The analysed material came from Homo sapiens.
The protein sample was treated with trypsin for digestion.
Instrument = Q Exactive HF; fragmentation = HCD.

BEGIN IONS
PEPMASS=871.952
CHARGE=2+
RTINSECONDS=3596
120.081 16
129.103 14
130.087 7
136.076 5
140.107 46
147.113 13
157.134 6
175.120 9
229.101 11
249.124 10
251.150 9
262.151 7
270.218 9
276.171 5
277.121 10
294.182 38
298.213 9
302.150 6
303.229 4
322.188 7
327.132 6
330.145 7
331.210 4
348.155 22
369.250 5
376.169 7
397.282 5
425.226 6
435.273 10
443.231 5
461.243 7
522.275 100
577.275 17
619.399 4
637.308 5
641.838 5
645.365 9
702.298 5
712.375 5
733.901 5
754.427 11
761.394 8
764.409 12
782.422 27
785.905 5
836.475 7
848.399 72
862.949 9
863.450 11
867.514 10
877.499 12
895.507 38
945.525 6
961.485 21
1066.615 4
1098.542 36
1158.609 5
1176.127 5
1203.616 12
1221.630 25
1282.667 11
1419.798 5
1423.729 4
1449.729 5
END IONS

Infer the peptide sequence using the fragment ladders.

The precursor at m/z 871.952, charge 2+, has a neutral mass of 1741.889 Da.

y ions, from the C-terminus, starting at water plus a proton (19.018):
y1 147.113: +128.095 = K
y2 294.182: +147.069 = F
y3 425.226: +131.044 = M
y4 522.275: +97.049 = P
y5 637.308: +115.033 = D
y7 848.399: +211.091 = a gap that could be N + P
y8 961.485: +113.086 = L/I
y9 1098.542: +137.057 = H
y? 1282.667: +184.125 = a gap that could be A + L/I
The whole peptide (MH+) lies 460.23 above the last y ion, matching a gap, not read here

Reading from the N-terminal end, the b series starts at a proton (1.007):
b2 277.121: +276.114 = a gap that could be E + F
b3 348.155: +71.034 = A
b4 461.243: +113.088 = L/I
b? 645.365: +184.122 = a gap that could be A + L/I
b? 782.422: +137.057 = H
b? 895.507: +113.085 = L/I
b? 1221.630: +326.123 = a gap consistent with Y + Y
b? 1449.729: +228.099 = a gap that could be D + L/I, or E + V, or M + P, or N + N
From the last b ion to the whole peptide (MH+, less water): 275.16 = a gap that could be F + K

These steps get as far as {276.114}AL{184.122}HL{211.091}DPMFK, leaving the gaps open. Read L as L or I.

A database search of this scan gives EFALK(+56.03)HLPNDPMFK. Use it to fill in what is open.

Gap 276.114 -> EF (276.111)
Gap 184.122 -> K(+56.03) (184.121)
Gap 211.091 -> PN (211.096)
Calculated mass 1741.886 Da; observed 1741.889 Da.

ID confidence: 90%
Interpreted peaks: 120.081 -> immonium F | 129.103 -> y1-H2O | 130.087 -> y1-NH3 | 147.113 -> y1 | 229.101 -> PM internal | 249.124 -> a2 | 251.150 -> HL internal | 270.218 -> LK(+56.03)-CO internal | 276.171 -> y2-H2O | 277.121 -> b2 | 294.182 -> y2 | 298.213 -> LK(+56.03) internal | 322.188 -> K(+56.03)H internal | 327.132 -> PND internal | 330.145 -> b3-H2O | 348.155 -> b3 | 369.250 -> ALK(+56.03) internal | 376.169 -> PMF internal | 425.226 -> y3 | 435.273 -> LK(+56.03)H internal | 443.231 -> b4-H2O | 461.243 -> b4 | 522.275 -> y4 | 637.308 -> y5 | 641.838 -> y10²⁺ | 645.365 -> b5 | 702.298 -> PNDPMF internal | 733.901 -> y12²⁺ | 754.427 -> a6 | 764.409 -> b6-H2O | 782.422 -> b6 | 848.399 -> y7 | 862.949 -> prec-H2O²⁺ | 863.450 -> prec-NH3²⁺ | 867.514 -> a7 | 877.499 -> b7-H2O | 895.507 -> b7 | 961.485 -> y8 | 1098.542 -> y9 | 1203.616 -> b10-H2O | 1221.630 -> b10 | 1282.667 -> y10 | 1449.729 -> b12